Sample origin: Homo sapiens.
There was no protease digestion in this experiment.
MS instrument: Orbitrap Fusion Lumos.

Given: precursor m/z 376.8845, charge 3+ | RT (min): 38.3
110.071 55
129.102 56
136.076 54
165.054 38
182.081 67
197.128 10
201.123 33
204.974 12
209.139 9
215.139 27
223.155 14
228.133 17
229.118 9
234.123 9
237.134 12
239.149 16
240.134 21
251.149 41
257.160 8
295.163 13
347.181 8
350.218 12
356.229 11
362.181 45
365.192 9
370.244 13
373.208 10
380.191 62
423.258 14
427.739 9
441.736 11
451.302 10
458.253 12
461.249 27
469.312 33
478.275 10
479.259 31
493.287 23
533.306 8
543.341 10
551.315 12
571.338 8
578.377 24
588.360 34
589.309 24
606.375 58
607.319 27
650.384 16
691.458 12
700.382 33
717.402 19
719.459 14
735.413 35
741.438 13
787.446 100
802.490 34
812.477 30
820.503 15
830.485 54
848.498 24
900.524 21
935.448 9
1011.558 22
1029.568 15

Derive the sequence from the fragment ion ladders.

The precursor at m/z 376.8845, charge 3+, has a neutral mass of 1127.632 Da.

y series, reading in from the C-terminus, initial value water plus a proton (19.018):
y1 182.081: +163.063 = Y
y2 295.163: +113.082 = L/I
y3 423.258: +128.095 = K
y4 551.315: +128.057 = Q
y5 650.384: +99.069 = V
y6 787.446: +137.062 = H
y7 900.524: +113.078 = L/I
y8 1029.568: +129.044 = E
Going from the last y ion to the whole peptide (MH+): 99.07 = V

b ions: N-terminus first, starting mass one proton (1.007):
b2 229.118: +228.111 = a gap (could be D + L/I, or E + V, or M + P, in either order)
b4 479.259: +250.141 = a gap (could be H + L/I, in either order)

This spectrum was matched to VELHVQKIY, which has a computed mass of 1127.634 Da. The mass differences alone cannot distinguish L from I.

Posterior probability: 99%
Peak annotations: 110.071 = imm H; 136.076 = imm Y; 182.081 = y1+; 201.123 = a2+; 229.118 = b2+; 240.134 = b4++; 295.163 = y2+; 350.218 = int LHV; 356.229 = int VQK; 362.181 = int ELH-H2O; 365.192 = int HVQ; 370.244 = int QKI; 380.191 = int ELH; 423.258 = y3+; 461.249 = b4-H2O+; 469.312 = int VQKI; 478.275 = int LHVQ; 479.259 = b4+; 493.287 = int HVQK; 533.306 = y4-H2O+; 551.315 = y4+; 650.384 = y5+; 787.446 = y6+; 900.524 = y7+; 1011.558 = y8-H2O+; 1029.568 = y8+